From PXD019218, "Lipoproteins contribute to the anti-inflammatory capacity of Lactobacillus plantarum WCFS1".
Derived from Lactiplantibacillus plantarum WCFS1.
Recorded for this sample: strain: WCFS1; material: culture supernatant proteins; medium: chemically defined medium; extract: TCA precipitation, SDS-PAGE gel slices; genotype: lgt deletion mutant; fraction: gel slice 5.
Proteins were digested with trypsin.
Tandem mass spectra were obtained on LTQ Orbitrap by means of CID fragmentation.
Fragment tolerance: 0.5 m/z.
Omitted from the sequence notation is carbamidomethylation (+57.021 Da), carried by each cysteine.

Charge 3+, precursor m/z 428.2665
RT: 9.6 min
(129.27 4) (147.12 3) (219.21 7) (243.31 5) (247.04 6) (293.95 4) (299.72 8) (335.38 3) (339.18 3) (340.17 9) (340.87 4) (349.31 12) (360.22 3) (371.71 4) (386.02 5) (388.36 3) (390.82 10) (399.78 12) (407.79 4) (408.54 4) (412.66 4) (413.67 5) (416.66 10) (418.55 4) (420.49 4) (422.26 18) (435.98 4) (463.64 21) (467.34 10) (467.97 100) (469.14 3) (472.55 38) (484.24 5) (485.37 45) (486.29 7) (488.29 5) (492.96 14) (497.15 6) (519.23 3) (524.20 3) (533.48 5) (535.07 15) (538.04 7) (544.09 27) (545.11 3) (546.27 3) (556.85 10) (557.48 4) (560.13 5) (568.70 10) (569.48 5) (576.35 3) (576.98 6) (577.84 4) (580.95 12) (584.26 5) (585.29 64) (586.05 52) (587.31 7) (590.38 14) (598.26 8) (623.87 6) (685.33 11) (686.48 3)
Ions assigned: 147.12 = y1 | 485.37 = y5 | 685.33 = y7 | 492.96 = y10 2+ | 556.85 = y11 2+ | 585.29 = y12 2+ | 598.26 = b6 | 349.31 = b7 2+ | 399.78 = b8 2+ | 568.70 = b12 2+ | 340.17 = b7-H2O 2+ | 467.97 = b10-H2O 2+ | 390.82 = b8-H2O 2+ or y12 3+ | 422.26 = precursor-H2O 3+ | 486.29 = y5 isotope | 686.48 = y7 isotope
Suggested sequence: LGKNGKVTPGIAK, confident, 99%
Mods: none
Formula: C57H103N17O16
Theoretical neutral mass: 1281.7769 Da
Error: +0.6 ppm
Matched intensity: 47%
Source protein: Oligopeptide ABC transporter, substrate binding protein (oppA, F9UN51)
Position in protein: 71-83
Species: Lactiplantibacillus plantarum
Measured neutral mass: 1281.778 Da
Residues the ladder does not order: N4-K6, P9-A12